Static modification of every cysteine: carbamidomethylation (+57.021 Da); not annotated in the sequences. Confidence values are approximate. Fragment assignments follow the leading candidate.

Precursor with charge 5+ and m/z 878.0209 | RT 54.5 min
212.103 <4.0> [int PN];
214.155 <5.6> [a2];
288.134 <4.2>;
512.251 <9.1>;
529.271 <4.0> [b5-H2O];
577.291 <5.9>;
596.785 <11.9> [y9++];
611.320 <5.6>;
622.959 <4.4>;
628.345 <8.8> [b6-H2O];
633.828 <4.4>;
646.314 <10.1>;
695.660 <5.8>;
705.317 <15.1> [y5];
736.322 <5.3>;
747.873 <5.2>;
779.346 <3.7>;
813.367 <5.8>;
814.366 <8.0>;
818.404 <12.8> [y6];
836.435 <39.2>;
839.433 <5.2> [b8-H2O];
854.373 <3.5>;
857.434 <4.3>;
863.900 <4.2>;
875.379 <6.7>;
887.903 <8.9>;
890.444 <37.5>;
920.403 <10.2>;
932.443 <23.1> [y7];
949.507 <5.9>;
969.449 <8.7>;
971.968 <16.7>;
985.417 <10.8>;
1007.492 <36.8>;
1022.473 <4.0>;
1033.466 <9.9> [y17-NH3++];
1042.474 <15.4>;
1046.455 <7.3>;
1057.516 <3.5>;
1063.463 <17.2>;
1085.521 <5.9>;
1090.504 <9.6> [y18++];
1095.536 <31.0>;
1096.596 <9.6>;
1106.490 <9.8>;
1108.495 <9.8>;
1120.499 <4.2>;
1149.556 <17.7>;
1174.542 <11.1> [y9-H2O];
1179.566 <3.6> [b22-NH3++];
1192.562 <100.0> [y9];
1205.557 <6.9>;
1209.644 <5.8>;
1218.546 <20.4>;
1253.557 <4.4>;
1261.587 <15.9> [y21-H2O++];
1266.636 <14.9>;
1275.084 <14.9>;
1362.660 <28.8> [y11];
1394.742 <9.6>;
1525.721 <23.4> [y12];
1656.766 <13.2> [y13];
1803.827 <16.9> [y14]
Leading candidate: QIFGTVPNVGVFDTAYHQTMPAHAFMYGLPYNLYEEHK (0.60) or something unlisted (0.40)
Precursor neutral mass: 4385.068 Da

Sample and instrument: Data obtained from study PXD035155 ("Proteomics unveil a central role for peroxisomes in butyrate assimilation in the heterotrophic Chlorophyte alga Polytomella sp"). Species of origin: Polytomella sp. SAG 198.80. The sample: strain: SAG 198.80; material: cells; medium: HAP medium with acetate (1 gC/L); time: exponential growth phase. The enzyme used for digestion was trypsin. Instrument = Q Exactive HF.